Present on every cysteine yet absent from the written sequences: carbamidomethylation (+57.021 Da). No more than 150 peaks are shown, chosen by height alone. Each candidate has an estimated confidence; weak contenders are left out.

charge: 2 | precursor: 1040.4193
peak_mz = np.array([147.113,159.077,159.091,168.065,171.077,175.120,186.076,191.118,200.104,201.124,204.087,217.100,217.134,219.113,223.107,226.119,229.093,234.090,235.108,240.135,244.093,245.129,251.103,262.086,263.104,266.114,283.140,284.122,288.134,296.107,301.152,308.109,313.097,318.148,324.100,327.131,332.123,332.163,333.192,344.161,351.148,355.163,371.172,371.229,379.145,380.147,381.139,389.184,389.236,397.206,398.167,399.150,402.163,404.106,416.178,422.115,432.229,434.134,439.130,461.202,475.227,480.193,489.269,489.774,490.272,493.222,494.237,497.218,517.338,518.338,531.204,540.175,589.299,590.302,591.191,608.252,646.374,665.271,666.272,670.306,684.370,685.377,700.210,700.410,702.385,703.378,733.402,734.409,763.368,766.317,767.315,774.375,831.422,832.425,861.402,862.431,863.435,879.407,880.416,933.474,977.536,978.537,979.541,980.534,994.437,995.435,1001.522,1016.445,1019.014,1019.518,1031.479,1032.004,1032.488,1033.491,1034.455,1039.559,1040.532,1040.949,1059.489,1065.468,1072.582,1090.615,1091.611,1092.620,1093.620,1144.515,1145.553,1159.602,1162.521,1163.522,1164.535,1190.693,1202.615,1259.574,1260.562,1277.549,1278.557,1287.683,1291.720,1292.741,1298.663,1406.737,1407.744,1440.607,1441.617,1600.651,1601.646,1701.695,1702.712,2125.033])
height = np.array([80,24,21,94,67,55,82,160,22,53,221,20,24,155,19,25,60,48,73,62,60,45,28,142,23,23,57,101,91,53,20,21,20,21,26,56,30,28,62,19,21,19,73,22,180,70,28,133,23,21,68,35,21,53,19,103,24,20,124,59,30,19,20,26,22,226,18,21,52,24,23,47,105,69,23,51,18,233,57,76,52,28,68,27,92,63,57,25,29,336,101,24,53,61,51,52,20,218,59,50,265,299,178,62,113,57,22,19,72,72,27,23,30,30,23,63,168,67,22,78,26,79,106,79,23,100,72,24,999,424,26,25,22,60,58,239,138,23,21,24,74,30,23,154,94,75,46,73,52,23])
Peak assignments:
y1: 147.11
internal-TG: 159.08
imm(W): 159.09
a2: 191.12
b2: 219.11
internal-CT-CO: 234.09
internal-CT: 262.09
internal-DPA: 284.12
internal-CY-CO: 296.11
internal-FC: 308.11
internal-CY: 324.10
y2: 333.19
a3: 351.15
b3: 379.15
b3 iso1: 380.15
internal-PADI: 397.21
internal-DPAD: 399.15
internal-CTC-H2O: 404.11
internal-CTC: 422.12
internal-TGDC: 434.13
internal-CYD: 439.13
b4: 480.19
y3: 493.22
internal-TCYD: 540.18
y4: 608.25
y5: 665.27
y5 iso1: 666.27
y6: 766.32
y6 iso1: 767.32
y7-H2O: 861.40
y7: 879.41
y7 iso1: 880.42
y8: 994.44
y8 iso1: 995.44
y9: 1065.47
y10-H2O: 1144.52
y10: 1162.52
y10 iso1: 1163.52
y10 iso2: 1164.54
y11: 1277.55
y11 iso1: 1278.56
y12: 1440.61
y12 iso1: 1441.62
y13: 1600.65
y13 iso1: 1601.65
y14: 1701.70
y14 iso1: 1702.71
Sequences that fit: {"AFCTCYDPADITGDCWK": "99%"}
Calculated mass: 2078.8172 Da
Mass error: +3.3 ppm
Protein match: Uncharacterized protein (DPMN_076850, A0A9D4BMS3)
Taxon: Dreissena polymorpha
Observed mass: 2078.824 Da

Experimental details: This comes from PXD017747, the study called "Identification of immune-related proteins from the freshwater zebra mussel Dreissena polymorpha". Biological source: Dreissena polymorpha. The proteins were cleaved with trypsin. Instrument used: Q Exactive HF.